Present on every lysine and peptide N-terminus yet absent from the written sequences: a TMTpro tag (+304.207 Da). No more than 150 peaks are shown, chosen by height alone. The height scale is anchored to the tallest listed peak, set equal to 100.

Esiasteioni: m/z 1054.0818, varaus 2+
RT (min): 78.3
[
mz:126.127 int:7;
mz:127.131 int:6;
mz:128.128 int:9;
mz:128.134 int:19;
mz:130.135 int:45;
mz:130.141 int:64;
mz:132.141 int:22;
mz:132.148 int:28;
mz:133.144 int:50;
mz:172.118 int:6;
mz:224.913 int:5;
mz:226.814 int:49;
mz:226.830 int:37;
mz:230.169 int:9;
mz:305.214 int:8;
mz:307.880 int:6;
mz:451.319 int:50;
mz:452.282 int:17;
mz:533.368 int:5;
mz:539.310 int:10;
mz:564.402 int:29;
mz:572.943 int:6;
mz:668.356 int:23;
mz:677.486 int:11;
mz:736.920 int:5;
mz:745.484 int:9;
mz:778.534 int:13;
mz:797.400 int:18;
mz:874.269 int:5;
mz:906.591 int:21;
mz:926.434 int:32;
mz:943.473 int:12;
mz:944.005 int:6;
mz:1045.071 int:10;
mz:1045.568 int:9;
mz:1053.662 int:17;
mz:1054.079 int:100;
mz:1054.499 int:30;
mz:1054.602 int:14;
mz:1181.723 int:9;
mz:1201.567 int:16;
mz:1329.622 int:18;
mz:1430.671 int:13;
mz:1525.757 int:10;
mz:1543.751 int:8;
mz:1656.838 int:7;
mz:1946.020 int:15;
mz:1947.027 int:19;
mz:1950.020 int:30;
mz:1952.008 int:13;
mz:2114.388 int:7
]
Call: FSEEEQFGATIIK
ID confidence: firm
Runners-up: none
Modifications: only the fixed ones; Elemental formula: C84[13C]14H153N17[15N]4O29; Precursor error: -0.2 ppm; Explained intensity: 69%; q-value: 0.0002; Source protein: Chaperonin GroEL (groEL, Q6MRI1); Precursor neutral mass: 2106.149 Da
Explained peaks: 126.127 = reporter ion | 127.131 = reporter ion | 128.128 = reporter ion | 128.134 = reporter ion | 130.135 = reporter ion | 130.141 = reporter ion | 132.141 = reporter ion | 132.148 = reporter ion | 133.144 = reporter ion | 305.214 = whole tag | 451.319 = y1 | 452.282 = b1 | 539.310 = b2 | 564.402 = y2 | 668.356 = b3 | 677.486 = y3 | 778.534 = y4 | 797.400 = b4 | 906.591 = y6 | 926.434 = b5 | 1045.071 = prec-H2O++ | 1045.568 = prec-H2O++ isotope | 1054.079 = prec++ | 1181.723 = y8 | 1201.567 = b7 | 1329.622 = b9 | 1430.671 = b10 | 1525.757 = b11-H2O | 1543.751 = b11 | 1656.838 = b12

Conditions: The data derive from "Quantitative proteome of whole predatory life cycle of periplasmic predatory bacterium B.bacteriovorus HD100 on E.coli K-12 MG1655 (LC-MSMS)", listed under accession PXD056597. Source organism: Bdellovibrio bacteriovorus HD100. The sample: strain: HD100 and K-12 MG1655; material: cell pellet; genotype: wild type; medium: Ca/HEPES buffer. Enzymatic digestion was performed using trypsin. The peptides were measured on Orbitrap Fusion Lumos.